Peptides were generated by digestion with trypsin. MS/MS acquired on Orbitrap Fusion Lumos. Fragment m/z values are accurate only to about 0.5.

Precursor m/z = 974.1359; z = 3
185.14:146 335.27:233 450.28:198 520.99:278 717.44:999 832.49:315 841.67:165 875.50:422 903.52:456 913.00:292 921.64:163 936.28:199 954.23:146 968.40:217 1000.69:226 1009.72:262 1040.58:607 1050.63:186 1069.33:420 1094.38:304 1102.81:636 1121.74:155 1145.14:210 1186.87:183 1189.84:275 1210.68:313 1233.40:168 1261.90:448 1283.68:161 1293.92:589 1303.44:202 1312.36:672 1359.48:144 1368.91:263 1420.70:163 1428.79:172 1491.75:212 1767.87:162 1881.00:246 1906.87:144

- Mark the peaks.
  [(335.27, "y3 +MGK"), (450.28, "y4 +D"), (717.44, "y7 +PAV"), (832.49, "y8 +D"), (903.52, "y9 +A"), (1040.58, "y10 +H"), (520.99, "y10++"), (1210.68, "y12 +GI"), (1428.79, "y14 +SM"), (936.28, "y19++"), (1069.33, "y21++ +HE"), (1189.84, "y24++ +GLA"), (1233.40, "y25++ +S"), (1261.90, "y26++ +G"), (841.67, "y26+++"), (1312.36, "y27++ +T"), (1368.91, "y28++ +I"), (913.00, "y28+++"), (185.14, "b2 +AL"), (921.64, "b10"), (1050.63, "b11 +E"), (1121.74, "b12 +A"), (1767.87, "b19"), (1881.00, "b20 +I"), (1009.72, "b21++ +H"), (1102.81, "b23++ +AD"), (1186.87, "b25++ +PA"), (1293.92, "b27++ +VD"), (1359.48, "b28++ +M"), (1303.44, "y27-H2O++"), (875.50, "y27+++ or b19-H2O++"), (1000.69, "y20++ or b21-H2O++"), (968.40, "p-H2O+++")]

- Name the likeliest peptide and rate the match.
  ALITGSGLAHEAGNAESMGIHADPAVDMGK (high)

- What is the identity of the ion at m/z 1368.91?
  m/z 1368.91 is due to y28++, that is, the last 28 residues (ITGSGLAHEAGNAESMGIHADPAVDMGK), charge 2+.